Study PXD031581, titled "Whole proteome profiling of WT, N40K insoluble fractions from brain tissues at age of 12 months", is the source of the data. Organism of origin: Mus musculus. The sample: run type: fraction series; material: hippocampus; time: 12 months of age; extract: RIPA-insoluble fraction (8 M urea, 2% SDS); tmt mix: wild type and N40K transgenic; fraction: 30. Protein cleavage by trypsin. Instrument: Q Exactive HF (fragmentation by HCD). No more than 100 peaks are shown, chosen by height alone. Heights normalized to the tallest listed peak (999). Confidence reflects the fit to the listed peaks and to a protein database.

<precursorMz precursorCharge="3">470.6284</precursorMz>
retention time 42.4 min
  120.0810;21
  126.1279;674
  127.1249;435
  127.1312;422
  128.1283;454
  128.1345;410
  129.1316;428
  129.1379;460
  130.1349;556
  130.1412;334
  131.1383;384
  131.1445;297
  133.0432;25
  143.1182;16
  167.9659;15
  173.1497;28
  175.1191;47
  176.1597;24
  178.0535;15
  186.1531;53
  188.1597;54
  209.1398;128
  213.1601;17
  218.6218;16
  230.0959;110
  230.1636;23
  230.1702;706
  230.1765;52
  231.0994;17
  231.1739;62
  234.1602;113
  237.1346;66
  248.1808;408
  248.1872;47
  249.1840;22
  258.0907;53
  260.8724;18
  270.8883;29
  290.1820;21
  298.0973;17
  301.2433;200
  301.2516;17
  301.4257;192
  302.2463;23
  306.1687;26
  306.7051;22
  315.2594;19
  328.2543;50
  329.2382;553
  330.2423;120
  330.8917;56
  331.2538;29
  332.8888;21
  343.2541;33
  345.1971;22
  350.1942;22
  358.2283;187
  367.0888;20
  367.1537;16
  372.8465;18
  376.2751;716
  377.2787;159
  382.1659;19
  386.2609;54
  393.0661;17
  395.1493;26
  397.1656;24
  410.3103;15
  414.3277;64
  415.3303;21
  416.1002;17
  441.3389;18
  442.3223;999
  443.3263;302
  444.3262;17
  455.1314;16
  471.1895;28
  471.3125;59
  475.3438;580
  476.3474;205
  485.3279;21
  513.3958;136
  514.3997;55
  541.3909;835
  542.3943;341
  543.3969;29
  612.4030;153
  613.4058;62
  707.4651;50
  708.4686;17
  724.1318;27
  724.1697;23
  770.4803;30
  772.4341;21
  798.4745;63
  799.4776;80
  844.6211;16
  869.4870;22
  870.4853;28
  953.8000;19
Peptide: (tmt)-VLVPC(cam)HVK(tmt)
Match confidence: 99%
Mods: a TMT 6/10/11-plex tag on the N-terminus, carbamidomethylation on C5 and a TMT 6/10/11-plex tag on K8
Formula: C59[13C]8H114N14[15N]2O14S
Calculated monoisotopic mass: 1408.8630 Da
Precursor error: +0.2 ppm
Intensity explained: 84%
Bonds covered: 7 of 7
Observed mass: 1408.863 Da
Residues whose order the peaks leave open: none
What each peak is: reporter 126.1279; reporter 127.1249; reporter 127.1312; reporter 128.1283; reporter 128.1345; reporter 129.1316; reporter 129.1379; reporter 130.1349; reporter 130.1412; reporter 131.1383; reporter 131.1445; Imm-C(cam) 133.0432; int HV-CO 209.1398; int LV 213.1601; int PC(cam)-CO 230.0959; cleaved tag 230.1702; cleaved tag iso1 231.1739; int HV 237.1346; int PC(cam) 258.0907; int C(cam)H 298.0973; a1 301.2433; a1 iso1 302.2463; y3++ 306.7051; b1 329.2382; b1 iso1 330.2423; y1 376.2751; y1 iso1 377.2787; int PC(cam)H 395.1493; int C(cam)HV 397.1656; a2 414.3277; a2 iso1 415.3303; b2 442.3223; b2 iso1 443.3263; b2 iso2 444.3262; y2 475.3438; y2 iso1 476.3474; a3 513.3958; a3 iso1 514.3997; b3 541.3909; b3 iso1 542.3943; b3 iso2 543.3969; y3 612.4030; y3 iso1 613.4058; a5 770.4803; y4 772.4341; b5 798.4745; y5 869.4870